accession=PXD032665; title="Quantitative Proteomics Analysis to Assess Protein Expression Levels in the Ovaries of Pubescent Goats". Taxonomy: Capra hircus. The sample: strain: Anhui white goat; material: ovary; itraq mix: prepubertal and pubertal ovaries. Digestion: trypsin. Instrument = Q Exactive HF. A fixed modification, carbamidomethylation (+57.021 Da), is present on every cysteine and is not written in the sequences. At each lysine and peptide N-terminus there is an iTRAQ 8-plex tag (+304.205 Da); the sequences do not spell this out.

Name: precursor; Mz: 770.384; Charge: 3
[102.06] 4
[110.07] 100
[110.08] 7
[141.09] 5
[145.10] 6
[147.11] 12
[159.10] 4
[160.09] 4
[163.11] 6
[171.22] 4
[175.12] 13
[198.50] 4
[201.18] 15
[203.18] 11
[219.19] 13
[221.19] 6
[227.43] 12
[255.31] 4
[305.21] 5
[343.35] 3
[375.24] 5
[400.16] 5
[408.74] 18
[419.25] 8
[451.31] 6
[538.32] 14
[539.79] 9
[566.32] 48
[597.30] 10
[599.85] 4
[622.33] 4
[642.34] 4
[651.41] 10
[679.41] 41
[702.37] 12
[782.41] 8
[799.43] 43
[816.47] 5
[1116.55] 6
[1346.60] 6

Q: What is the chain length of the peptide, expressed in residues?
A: 18 residues.

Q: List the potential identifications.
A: GGFIHFDDTSEPPTETVR
ID confidence: confident

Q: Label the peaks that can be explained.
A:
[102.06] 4 imm(E)
[110.07] 100 imm(H)
[110.08] 7 n/a
[141.09] 5 n/a
[145.10] 6 n/a
[147.11] 12 n/a
[159.10] 4 n/a
[160.09] 4 n/a
[163.11] 6 n/a
[171.22] 4 n/a
[175.12] 13 y1+
[198.50] 4 n/a
[201.18] 15 n/a
[203.18] 11 n/a
[219.19] 13 n/a
[221.19] 6 n/a
[227.43] 12 n/a
[255.31] 4 n/a
[305.21] 5 intact tag
[343.35] 3 n/a
[375.24] 5 y3+
[400.16] 5 HFD internal
[408.74] 18 b5++
[419.25] 8 b2+
[451.31] 6 n/a
[538.32] 14 a3+
[539.79] 9 b7++
[566.32] 48 b3+
[597.30] 10 b8++
[599.85] 4 n/a
[622.33] 4 n/a
[642.34] 4 n/a
[651.41] 10 n/a
[679.41] 41 b4+
[702.37] 12 y6+
[782.41] 8 y7-NH3+
[799.43] 43 y7+
[816.47] 5 b5+
[1116.55] 6 y10+
[1346.60] 6 y12+

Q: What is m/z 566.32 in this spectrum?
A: That's b3+ at m/z 566.32, in other words the first 3 residues (GGF), charge 1+.

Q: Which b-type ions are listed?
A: b2, b3, b4, b5, b7 and b8.

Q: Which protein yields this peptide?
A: Alpha-2-macroglobulin bait region domain-containing protein (A0A8C2NDC4), residues 657 to 674; the same sequence is also encoded elsewhere (other genes: 1).